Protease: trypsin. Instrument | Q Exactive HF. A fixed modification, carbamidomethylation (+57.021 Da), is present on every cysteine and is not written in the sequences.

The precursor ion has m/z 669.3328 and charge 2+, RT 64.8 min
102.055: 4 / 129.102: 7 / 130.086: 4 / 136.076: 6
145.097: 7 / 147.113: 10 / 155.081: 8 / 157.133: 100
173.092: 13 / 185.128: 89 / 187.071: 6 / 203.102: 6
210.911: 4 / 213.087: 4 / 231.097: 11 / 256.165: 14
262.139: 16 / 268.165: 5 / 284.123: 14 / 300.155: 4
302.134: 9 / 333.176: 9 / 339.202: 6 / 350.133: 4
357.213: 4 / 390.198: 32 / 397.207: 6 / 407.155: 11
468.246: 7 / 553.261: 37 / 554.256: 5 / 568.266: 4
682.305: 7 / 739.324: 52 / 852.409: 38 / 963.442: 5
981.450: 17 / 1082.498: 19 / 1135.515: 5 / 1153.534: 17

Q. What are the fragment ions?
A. y1+ 147.113, y2+ 262.139, y3+ 333.176, y4+ 390.198, y5+ 553.261, y6+ 682.305, y7+ 739.324, y8+ 852.409, y9+ 981.450, y10+ 1082.498, y11+ 1153.534, b2+ 185.128, b3+ 256.165, b4+ 357.213, y1-H2O+ 129.102, y1-NH3+ 130.086, y9-H2O+ 963.442, y11-H2O+ 1135.515, y11-H2O++ 568.266, b4-H2O+ 339.202, b5-H2O+ 468.246, a2+ 157.133, int AT-CO 145.097, int AT-H2O 155.081, int AT 173.092, int GE 187.071, int TE-CO 203.102, int TE-H2O 213.087, int TE 231.097, int ATE-H2O 284.123, int ELG 300.155, int ATE 302.134, int GEY 350.133, int GEYG 407.155, immonium E 102.055, immonium Y 136.076, y5+ 13C 554.256

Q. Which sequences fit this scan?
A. ALATELGEYGADK
Confidence: secure, 99%

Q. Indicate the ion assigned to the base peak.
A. m/z 157.133, ion a2+, the first 2 residues (AL), charge 1+, minus CO.

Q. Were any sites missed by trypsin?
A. None were missed.

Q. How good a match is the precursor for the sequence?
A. That is an error of 0.0 ppm, since the calculated m/z is 669.3328.

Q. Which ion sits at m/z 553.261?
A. mz=553.261; ion=y5+; description=the last 5 residues (YGADK), charge 1+